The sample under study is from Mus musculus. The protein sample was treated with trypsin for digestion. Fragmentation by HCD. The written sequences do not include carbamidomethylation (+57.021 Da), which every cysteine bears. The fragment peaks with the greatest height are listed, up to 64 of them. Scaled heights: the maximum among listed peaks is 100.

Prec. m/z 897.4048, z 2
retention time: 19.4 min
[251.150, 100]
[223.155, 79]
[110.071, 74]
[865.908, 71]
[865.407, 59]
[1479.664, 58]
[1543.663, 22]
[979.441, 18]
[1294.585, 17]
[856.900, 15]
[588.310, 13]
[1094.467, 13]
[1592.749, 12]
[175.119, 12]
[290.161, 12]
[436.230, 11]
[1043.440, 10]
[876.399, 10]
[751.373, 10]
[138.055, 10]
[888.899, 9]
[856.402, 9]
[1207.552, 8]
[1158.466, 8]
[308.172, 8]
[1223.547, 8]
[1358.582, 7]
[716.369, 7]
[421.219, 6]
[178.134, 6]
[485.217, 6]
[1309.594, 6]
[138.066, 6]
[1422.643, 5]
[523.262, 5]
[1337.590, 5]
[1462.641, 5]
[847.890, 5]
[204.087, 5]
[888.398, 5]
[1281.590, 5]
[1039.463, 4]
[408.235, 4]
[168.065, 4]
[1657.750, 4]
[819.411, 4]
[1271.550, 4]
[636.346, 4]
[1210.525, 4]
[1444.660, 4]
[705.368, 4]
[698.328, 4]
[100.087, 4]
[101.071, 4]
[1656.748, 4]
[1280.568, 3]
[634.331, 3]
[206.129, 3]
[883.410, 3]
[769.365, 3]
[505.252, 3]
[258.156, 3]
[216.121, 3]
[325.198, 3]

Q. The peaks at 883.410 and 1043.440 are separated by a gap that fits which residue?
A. The spacing comes out at 160.030. That corresponds to cysteine (C) with carbamidomethylation, residue mass 160.031.

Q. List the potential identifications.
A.
#1 HLGQSLDCNANVYM(ox)R (secure)

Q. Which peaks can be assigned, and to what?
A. 251.15 b(2) | 223.16 a(2) | 110.07 Imm-H | 865.91 p-CH4SO(2+)+i | 865.41 p-CH4SO(2+) | 1479.66 y(13)-CH4SO | 1543.66 y(13) | 979.44 y(8)-CH4SO | 1294.59 y(11)-CH4SO | 1094.47 y(9)-CH4SO | 1592.75 y(14)-CH4SO | 175.12 y(1) | 290.16 b(3)-H2O | 436.23 b(4) | 1043.44 y(8) | 751.37 b(7) | 888.90 p-NH3(2+) | 1207.55 y(10)-CH4SO | 1158.47 y(9) | 308.17 b(3) | 1358.58 y(11) | 421.22 y(3)-CH4SO | 485.22 y(3) | 1309.59 b(12) | 1422.64 y(12)-CH4SO | 523.26 b(5) | 888.40 p-H2O(2+) | 408.24 a(4) | 1657.75 y(14)+i | 819.41 y(7)-CH4SO | 1271.55 y(10) | 636.35 b(6) | 1210.53 b(11) | 705.37 y(6)-CH4SO | 698.33 y(5) | 101.07 Imm-Q | 1656.75 y(14) | 634.33 y(5)-CH4SO | 883.41 y(7) | 769.37 y(6) | 505.25 b(5)-H2O | 258.16 y(2)-CH4SO

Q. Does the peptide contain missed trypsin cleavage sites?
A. None.

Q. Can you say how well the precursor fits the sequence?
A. From the calculated m/z, 897.4065, an error of -1.9 ppm follows.

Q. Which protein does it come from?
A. Kininogen-1 (Kng1, O08677), residues 343 to 357 (other genes whose proteins hold it: 1).